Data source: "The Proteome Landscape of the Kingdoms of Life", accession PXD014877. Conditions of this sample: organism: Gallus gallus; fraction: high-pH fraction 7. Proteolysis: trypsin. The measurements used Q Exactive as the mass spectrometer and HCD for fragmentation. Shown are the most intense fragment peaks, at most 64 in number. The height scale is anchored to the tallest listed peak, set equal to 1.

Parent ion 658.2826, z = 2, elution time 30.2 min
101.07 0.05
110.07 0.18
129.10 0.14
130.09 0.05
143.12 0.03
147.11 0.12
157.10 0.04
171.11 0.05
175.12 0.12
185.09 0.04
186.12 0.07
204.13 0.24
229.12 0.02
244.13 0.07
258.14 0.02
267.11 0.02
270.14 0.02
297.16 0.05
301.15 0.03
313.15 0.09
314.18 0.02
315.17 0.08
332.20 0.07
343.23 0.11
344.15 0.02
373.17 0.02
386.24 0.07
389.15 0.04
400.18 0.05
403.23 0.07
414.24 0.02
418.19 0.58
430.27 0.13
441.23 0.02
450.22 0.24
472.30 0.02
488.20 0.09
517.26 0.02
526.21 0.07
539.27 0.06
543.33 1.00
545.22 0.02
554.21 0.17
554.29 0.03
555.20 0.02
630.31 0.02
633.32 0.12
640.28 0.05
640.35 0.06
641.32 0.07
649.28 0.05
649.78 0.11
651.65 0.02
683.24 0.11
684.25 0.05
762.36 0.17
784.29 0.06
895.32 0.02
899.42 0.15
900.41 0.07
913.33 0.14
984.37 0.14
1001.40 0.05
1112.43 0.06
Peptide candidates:
* C(pyrocam)SSVHETEAQGK	70%
Neutral mass: 1314.551 Da
Ions assigned:
* 101.07 = Imm-Q
* 110.07 = Imm-H
* 129.10 = y1-H2O+
* 130.09 = y1-NH3+
* 147.11 = y1+
* 186.12 = y2-H2O+
* 204.13 = y2+
* 314.18 = y3-H2O+
* 315.17 = y3-NH3+
* 332.20 = y3+
* 373.17 = y7-NH3++
* 403.23 = y4+
* 450.22 = y8++
* 526.21 = a5+
* 554.21 = b5+
* 633.32 = y6+
* 649.28 = p-H2O++
* 649.78 = p-NH3++
* 683.24 = b6+
* 762.36 = y7+
* 784.29 = b7+
* 895.32 = b8-H2O+
* 899.42 = y8+
* 913.33 = b8+
* 984.37 = b9+
* 1112.43 = b10+